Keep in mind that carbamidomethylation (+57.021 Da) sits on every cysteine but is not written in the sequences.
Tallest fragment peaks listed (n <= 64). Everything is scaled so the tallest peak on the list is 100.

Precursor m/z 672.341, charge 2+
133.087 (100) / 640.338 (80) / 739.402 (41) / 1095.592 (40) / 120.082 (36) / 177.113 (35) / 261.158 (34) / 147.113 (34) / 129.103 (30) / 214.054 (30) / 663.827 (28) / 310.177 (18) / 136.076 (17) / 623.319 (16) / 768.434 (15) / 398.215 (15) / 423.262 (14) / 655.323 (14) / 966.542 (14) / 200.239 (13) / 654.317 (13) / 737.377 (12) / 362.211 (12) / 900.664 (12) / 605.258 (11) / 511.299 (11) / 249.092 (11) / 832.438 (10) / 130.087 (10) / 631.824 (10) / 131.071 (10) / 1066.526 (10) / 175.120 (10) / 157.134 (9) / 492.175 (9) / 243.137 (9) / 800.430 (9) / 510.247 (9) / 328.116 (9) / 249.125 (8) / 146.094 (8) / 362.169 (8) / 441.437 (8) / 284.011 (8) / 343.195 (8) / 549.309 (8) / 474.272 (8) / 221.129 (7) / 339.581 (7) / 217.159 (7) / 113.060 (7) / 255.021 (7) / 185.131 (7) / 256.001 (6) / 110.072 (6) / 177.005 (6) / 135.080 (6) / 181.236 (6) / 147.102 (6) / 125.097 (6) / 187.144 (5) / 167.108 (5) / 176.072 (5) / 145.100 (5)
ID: TM[Oxidation]ENLVELHNK [90%]
Modified residues: oxidation on M2; Formula: C56H94N16O20S; Calculated mass: 1342.6551 Da; Organism: Homo sapiens; Neutral mass: 1342.667 Da; Order not shown by the fragments: T1-M2
Ion assignments: {"110.07": "imm H", "129.10": "y1-18", "130.09": "y1-17", "147.11": "y1", "249.09": "b2", "261.16": "y2", "398.22": "y3", "492.18": "b4", "511.30": "y4", "605.26": "b5", "623.32": "y5-17", "640.34": "y5", "663.83": "precursor-17(2+)", "739.40": "y6", "966.54": "y8", "1095.59": "y9"}

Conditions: Biological source: Homo sapiens. The enzyme used for digestion was trypsin. Frag. method: HCD.